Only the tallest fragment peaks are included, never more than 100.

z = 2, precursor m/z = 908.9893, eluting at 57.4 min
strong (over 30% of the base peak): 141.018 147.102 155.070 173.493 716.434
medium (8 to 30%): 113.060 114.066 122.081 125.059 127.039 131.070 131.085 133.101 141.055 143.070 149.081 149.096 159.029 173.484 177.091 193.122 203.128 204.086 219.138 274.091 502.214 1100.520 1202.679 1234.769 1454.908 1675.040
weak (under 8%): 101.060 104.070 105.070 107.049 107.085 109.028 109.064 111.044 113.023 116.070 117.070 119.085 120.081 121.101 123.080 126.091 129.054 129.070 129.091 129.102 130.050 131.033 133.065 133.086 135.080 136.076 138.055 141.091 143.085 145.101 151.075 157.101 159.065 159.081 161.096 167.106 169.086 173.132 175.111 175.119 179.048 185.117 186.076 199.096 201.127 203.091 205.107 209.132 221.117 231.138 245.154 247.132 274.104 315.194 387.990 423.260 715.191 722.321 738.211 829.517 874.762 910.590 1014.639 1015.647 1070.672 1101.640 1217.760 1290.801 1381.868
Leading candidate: SGEIDITNSAIPPVLYK - probable, 90%
Molecular formula: C82H133N19O27 | Calculated mass: 1815.9618 Da | Cleavages seen: 7 of 16 | Observed mass: 1815.964 Da | Residues whose order the peaks leave open: S1-E3, I4-D5, N8-A10, P12-V14, L15-K17
Peak annotations: 129.102 y1-H2O | 136.076 immonium Y | 274.104 b3 | 423.260 y3 | 502.214 b5 | 716.434 y6 | 829.517 y7 | 1101.640 y10 | 1202.679 y11

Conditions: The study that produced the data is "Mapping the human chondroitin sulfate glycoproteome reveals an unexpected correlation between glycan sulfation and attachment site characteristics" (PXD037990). Glycoproteomic method development for site-specific sequencing of chondroitin sulfate chains on proteoglycan core proteins from human urine of healthy individuals. Enriched glycopeptides from one urine sample were partially (30 s) or exhaustively (3 h) depolymerized with chondroitinase ABC, and a second sample was treated with heparinase only to analyse intact chondroitin sulfate glycopeptides. Peptides were generated by digestion with trypsin. Setup: Orbitrap Fusion, HCD.